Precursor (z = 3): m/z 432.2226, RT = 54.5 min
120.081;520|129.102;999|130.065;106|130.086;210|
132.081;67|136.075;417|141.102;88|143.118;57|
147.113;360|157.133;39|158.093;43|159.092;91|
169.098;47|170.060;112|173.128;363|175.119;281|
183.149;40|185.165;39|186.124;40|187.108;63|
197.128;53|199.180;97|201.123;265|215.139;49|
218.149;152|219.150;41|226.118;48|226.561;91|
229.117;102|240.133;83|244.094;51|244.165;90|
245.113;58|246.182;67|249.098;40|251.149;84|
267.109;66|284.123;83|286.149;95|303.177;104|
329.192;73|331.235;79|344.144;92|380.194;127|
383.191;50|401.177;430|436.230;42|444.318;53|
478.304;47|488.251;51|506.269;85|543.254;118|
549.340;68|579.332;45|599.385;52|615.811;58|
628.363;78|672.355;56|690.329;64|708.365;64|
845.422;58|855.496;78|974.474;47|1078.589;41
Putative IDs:
1. IHEYFVEMVK 99%
Modifications: none | Molecular formula: C61H91N13O16S | Monoisotopic mass: 1293.6427 Da | Mass error: +2.5 ppm | Share of listed intensity explained: 41% | Cleavages seen: 7 of 9 | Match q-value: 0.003 | Protein match: Pyridoxal 5'-phosphate synthase subunit PdxT (pdxT, H9UEX7) | Location: 178-187 | Species: Fervidobacterium pennivorans | Residues whose order the peaks leave open: I1-H2, E7-M8
Peak labels:
129.10 y1-H2O
120.08 imm(F)
136.08 imm(Y)
147.11 y1
130.09 y1-NH3
380.19 b3
543.25 b4
506.27 y4
251.15 b2
246.18 y2
690.33 b5
488.25 y4-H2O

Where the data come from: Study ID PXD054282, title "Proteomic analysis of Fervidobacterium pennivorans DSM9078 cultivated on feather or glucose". The biological source of the sample is Fervidobacterium pennivorans DSM 9078. Sample conditions: strain: DSM 9078; genome: CP003260. Digestion protease: trypsin. Source instrument: Orbitrap Exploris 480.